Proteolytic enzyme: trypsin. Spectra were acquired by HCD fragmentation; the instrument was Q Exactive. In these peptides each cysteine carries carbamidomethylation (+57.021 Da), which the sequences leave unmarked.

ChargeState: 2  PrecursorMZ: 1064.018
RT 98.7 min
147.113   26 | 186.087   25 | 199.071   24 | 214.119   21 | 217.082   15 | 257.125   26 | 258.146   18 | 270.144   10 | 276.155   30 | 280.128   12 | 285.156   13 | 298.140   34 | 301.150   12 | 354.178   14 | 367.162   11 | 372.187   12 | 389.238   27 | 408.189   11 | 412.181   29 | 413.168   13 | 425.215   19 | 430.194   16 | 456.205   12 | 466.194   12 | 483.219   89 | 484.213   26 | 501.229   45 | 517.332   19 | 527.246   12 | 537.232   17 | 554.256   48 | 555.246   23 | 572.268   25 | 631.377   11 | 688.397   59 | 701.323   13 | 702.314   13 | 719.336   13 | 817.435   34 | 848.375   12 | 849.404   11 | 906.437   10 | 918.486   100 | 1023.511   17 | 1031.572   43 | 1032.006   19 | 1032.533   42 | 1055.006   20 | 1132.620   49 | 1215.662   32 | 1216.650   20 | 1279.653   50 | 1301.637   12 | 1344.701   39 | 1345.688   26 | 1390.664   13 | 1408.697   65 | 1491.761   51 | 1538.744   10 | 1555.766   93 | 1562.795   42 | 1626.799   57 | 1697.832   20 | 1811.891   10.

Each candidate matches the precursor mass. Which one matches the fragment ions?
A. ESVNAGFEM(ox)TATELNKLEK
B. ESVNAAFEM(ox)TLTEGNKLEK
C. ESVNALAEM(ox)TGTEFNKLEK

B
The number of matched b and y ions is 12 for A, 23 for B and 12 for C.

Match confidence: 99%
Peaks accounted for:
y1	147.11
NA internal	186.09
b2-H2O	199.07
VN internal	214.12
b2	217.08
NAA internal	257.13
y2-H2O	258.15
y2	276.16
VNA internal	285.16
b3-H2O	298.14
SVN internal	301.15
SVNA internal	372.19
y3	389.24
b4-H2O	412.18
b4-NH3	413.17
b4	430.19
b5-H2O	483.22
b5	501.23
y4	517.33
b6-H2O	554.26
b6-NH3	555.25
b6	572.27
y5	631.38
y6	688.40
b7-H2O	701.32
b7-NH3	702.31
b7	719.34
y7	817.44
b8	848.38
y16++	906.44
y8	918.49
y9	1031.57
p-H2O++	1055.01
y10	1132.62
y11-CH4SO	1215.66
y11	1279.65
y12-CH4SO	1344.70
y12	1408.70
y13-CH4SO	1491.76
y13-NH3	1538.74
y13	1555.77
y14-CH4SO	1562.80
y14	1626.80
y15	1697.83
y16	1811.89